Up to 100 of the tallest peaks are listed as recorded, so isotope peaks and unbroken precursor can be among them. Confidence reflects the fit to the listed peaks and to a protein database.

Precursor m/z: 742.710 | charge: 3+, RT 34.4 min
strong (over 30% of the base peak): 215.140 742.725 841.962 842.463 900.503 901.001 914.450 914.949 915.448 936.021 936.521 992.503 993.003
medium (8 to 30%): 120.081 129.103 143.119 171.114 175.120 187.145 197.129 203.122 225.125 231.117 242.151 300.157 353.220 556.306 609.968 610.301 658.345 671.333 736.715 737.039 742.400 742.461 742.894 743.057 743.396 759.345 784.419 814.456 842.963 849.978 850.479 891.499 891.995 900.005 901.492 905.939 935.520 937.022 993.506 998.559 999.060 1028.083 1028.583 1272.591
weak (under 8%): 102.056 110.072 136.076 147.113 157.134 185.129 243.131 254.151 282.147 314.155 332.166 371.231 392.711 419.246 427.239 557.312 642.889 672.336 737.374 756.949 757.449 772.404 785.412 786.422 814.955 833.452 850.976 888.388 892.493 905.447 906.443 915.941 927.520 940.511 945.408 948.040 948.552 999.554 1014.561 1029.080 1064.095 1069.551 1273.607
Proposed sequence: ELGVPQRDFDEGVLDHLMR [0.99]
Mods: none | Theoretical neutral mass: 2225.0899 Da | Share of listed intensity explained: 39% | Cleavages seen: 10 of 18 | Protein: Sigma-54 dependent transcriptional regulator/response regulator (DVU_0946, Q72DI3) | Protein positions: 339-357 | Taxon: Nitratidesulfovibrio vulgaris | Order not fixed by the main ion series: E1-L2, P5-D10, G12-V13, L17-M18
Fragment matches:
102.056	a1
110.072	immonium H
120.081	immonium F
175.120	y1
215.140	a2
225.125	b2-H2O
254.151	internal GVP
282.147	b3-H2O
300.157	b3
392.711	y6^2+
419.246	y3
556.306	y4
557.312	y4 M+1
671.333	y5
672.336	y5 M+1
737.039	parent-NH3^3+
737.374	parent-NH3^3+ M+1
759.345	internal PQRDFD
784.419	y6
905.447	y15-H2O^2+
905.939	y15-NH3^2+
906.443	y15-NH3^2+ M+1
914.450	y15^2+
914.949	y15^2+ M+1
915.448	y15^2+ M+2
940.511	y8
992.503	y17^2+
993.003	y17^2+ M+1
993.506	y17^2+ M+2
1069.551	y9

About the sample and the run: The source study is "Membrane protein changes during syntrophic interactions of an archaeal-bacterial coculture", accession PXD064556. Species listed for the study: Nitratidesulfovibrio vulgaris str. Hildenborough and Methanococcus maripaludis S2. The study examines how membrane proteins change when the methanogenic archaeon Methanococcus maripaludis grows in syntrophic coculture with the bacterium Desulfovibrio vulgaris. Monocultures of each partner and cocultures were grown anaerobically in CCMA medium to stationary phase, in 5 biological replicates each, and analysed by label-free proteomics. Recorded for this sample: material: whole cells; medium: CCMA medium, anaerobic, 37 °C; time: stationary phase. The peptides come from proteins digested with trypsin. Note that the data were acquired on Orbitrap Exploris 480 with HCD fragmentation.